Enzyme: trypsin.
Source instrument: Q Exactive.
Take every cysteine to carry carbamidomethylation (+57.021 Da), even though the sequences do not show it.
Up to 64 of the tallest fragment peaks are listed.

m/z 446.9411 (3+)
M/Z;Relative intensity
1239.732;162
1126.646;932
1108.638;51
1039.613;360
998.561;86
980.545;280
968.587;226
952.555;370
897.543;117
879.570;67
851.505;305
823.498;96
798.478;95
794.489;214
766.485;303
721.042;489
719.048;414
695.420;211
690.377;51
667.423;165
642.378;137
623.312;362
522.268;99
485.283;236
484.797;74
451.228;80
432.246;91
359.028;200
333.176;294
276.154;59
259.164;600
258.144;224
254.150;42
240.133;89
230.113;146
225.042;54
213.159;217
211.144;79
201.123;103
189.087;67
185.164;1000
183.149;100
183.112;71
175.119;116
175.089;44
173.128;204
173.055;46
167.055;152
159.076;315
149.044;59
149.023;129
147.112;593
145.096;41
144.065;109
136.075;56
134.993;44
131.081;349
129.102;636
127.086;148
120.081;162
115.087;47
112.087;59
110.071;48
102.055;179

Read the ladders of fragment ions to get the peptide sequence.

Taking the precursor at m/z 446.9411 with its charge of 3+, we get a neutral mass of 1337.801 Da.

y series, C-terminal residue first, counted from water plus a proton (19.018):
y1 147.112: +128.094 = K
y2 276.154: +129.042 = E
y3 333.176: +57.022 = G
y4 432.246: +99.070 = V
y6 642.378: +210.132 = possibly L/I + P (order not shown)
y7 798.478: +156.100 = R
y8 897.543: +99.065 = V
y9 968.587: +71.044 = A
y10 1039.613: +71.026 = A
y11 1126.646: +87.033 = S
y12 1239.732: +113.086 = L/I
Taking the last y ion from MH+ leaves 99.08 = V

The b series goes from the N-terminus, and its starting value is a proton (1.007):
b2 213.159: +212.152 = possibly L/I + V (order not shown)
b(n) 794.489: +581.330 = a gap that this step does not resolve

The complement of y 642.378 lies 97.05 from b 794.489: P
The complement of y 432.246 lies 113.08 from b 794.489: L/I

The spectrum is assigned to VLSAAVRPIVGEK, calculated mass 1337.803 Da. The steps do not tell L from I, so the letters chosen there are not shown by the ladders.

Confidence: 99%
Assigned peaks: 102.055 imm(E), 112.087 imm(R-NH3), 129.102 y1-H2O, 147.112 y1, 185.164 a2, 213.159 b2, 230.113 internal SAA, 258.144 y2-H2O, 276.154 y2, 333.176 y3, 432.246 y4, 484.797 y9²⁺, 642.378 y6, 766.485 a8, 794.489 b8, 798.478 y7, 897.543 y8, 968.587 y9, 1039.613 y10, 1108.638 y11-H2O, 1126.646 y11, 1239.732 y12